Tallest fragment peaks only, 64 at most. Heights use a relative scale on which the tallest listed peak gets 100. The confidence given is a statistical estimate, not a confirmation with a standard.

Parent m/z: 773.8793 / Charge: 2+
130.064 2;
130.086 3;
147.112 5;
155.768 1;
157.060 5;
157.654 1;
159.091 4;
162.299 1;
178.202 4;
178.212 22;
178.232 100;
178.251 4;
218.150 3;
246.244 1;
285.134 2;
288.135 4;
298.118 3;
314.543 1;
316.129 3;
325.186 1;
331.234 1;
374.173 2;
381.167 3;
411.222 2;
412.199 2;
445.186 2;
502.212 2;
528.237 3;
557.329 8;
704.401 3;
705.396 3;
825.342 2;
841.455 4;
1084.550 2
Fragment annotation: 130.086 y1-NH3; 147.112 y1; 159.091 W immonium; 218.150 y2; 288.135 a2; 298.118 b2-H2O; 316.129 b2; 331.234 y3; 374.173 int FPE; 381.167 int GWH; 411.222 int PELA; 445.186 b3-H2O; 502.212 b4-H2O; 528.237 int FGWH; 557.329 y5; 704.401 y6; 825.342 b6-H2O; 841.455 y7; 1084.550 y9
Potential peptides: {"EWFGWHFPELAK": "high"}
Bonds covered: 8 of 11
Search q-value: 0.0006
Measured neutral mass: 1545.744 Da

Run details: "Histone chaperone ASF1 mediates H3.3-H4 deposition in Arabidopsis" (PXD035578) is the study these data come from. The sample comes from Arabidopsis thaliana. The digestion used trypsin. Precursors were fragmented using HCD.